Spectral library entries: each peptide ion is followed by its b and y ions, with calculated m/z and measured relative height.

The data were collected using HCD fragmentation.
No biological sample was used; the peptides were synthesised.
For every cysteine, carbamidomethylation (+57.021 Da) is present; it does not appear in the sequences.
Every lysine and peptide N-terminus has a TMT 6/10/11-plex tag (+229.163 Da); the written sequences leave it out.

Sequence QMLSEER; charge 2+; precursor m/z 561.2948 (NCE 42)
175.1190 100 y1
304.1616 97 y2
358.2288 61 b1
433.2041 4 y3
489.2693 62 b2
520.2361 9 y4
602.3533 37 b3
633.3203 13 y5
689.3854 34 b4
764.3607 21 y6
818.4280 30 b5

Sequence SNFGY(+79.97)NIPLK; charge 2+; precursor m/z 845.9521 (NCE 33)
317.2022 10 b1
376.2757 61 y1
431.2452 18 b2
489.3598 10 y2
578.3136 12 b3
586.4125 100 y3
635.3350 6 b4
699.4966 7 y4
813.5396 4 y5
878.3647 5 b5
992.4077 20 b6
1105.4917 38 b7
1113.5907 9 y7
1260.6591 4 y8
1315.6285 9 b9
1374.7020 3 y9

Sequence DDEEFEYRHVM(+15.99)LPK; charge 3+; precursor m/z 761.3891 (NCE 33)
345.1971 47 b1
376.2757 41 y1
460.2241 43 b2
473.3285 100 y2
586.4125 13 y3
589.2667 16 b3
644.8735 9 y8++
657.2960 24 b8++
718.3093 33 b4
725.8254 4 b9++
733.4479 3 y4
775.3597 6 b10++
865.3777 17 b5
911.9716 4 y12++
994.4203 29 b6
1157.4836 7 b7

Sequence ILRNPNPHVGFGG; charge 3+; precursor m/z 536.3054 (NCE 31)
133.0608 6 y2
280.1292 9 y3
306.7234 3 b3++
337.1506 4 y4
343.2543 1 b1
363.7448 5 b4++
436.2191 6 y5
469.2927 21 b6++
517.8190 19 b7++
586.3485 100 b8++
635.8827 20 b9++
664.3934 34 b10++
670.3307 3 y7
737.9277 4 b11++
881.4265 1 y9
937.5781 2 b6

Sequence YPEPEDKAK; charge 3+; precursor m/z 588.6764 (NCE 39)
376.2757 10 y1
393.2336 65 b1
402.7890 56 y3++
447.3128 8 y2
460.3025 12 y4++
490.2863 2 b2
524.8238 1 y5++
573.3502 80 y6++
619.3289 17 b3
637.8715 5 y7++
659.3582 3 b7++
686.3978 100 y8++
694.8768 2 b8++
845.4243 2 b5
919.5977 1 y4
960.4512 8 b6
1145.6930 4 y6

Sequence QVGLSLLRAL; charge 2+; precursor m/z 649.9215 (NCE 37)
132.1019 6 y1
203.1390 13 y2
358.2288 100 b1
359.2401 17 y3
457.2972 37 b2
471.3108 2 y9++
472.3242 7 y4
514.3187 22 b3
548.8557 91 b8++
584.3742 15 b9++
585.4083 7 y5
627.4027 34 b4
672.4403 17 y6
714.4348 63 b5
785.5244 7 y7
827.5188 49 b6
842.5458 56 y8
940.6029 19 b7
941.6143 62 y9

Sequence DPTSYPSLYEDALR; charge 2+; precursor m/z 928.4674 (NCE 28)
175.1190 15 y1
288.2030 2 y2
345.1971 100 b1
359.2401 41 y3
474.2671 7 y4
543.2976 7 b3
630.3297 10 b4
756.3724 2 y13++
766.3730 5 y6
793.3929 23 b5
879.4570 2 y7
966.4891 2 y8
977.4777 4 b7
1063.5419 24 y9
1090.5618 5 b8
1226.6052 6 y10
1253.6251 2 b9
1313.6372 3 y11
1382.6677 3 b10
1414.6849 2 y12
1497.6947 8 b11
1511.7377 37 y13

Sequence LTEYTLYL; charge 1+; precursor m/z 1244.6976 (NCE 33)
295.1652 3 y2
343.2543 38 b1
444.3019 25 b2
573.3445 83 b3
736.4079 68 b4
837.4556 100 b5
950.5396 67 b6
1113.6029 31 b7

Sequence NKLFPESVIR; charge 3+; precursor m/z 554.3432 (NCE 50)
175.1190 100 y1
288.2030 10 y2
344.2131 31 b1
351.2392 42 b2++
387.2714 3 y3
407.7812 40 b3++
474.3035 25 y4
481.3154 39 b4++
529.8418 3 b5++
594.3631 13 b6++
603.3461 7 y5
637.8791 1 b7++
700.3988 23 y6
701.4710 7 b2
814.5551 6 b3
847.4672 7 y7
960.5513 5 y8

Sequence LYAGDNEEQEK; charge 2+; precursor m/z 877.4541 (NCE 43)
343.2543 100 b1
376.2757 49 y1
505.3183 24 y2
506.3176 51 b2
577.3547 19 b3
633.3769 15 y3
634.3762 9 b4
749.4031 27 b5
762.4195 8 y4
863.4460 8 b6
891.4621 2 y5
992.4886 6 b7
1005.5050 6 y6
1120.5320 2 y7
1121.5312 4 b8
1177.5535 3 y8
1248.5906 2 y9
1249.5898 3 b9
1378.6324 1 b10
1411.6538 2 y10

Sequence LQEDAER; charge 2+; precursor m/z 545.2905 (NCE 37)
175.1190 88 y1
304.1616 5 y2
343.2543 26 b1
375.1987 89 y3
471.3128 20 b2
490.2256 13 y4
600.3555 17 b3
619.2682 6 y5
715.3824 100 b4
747.3268 18 y6
786.4195 31 b5
915.4621 38 b6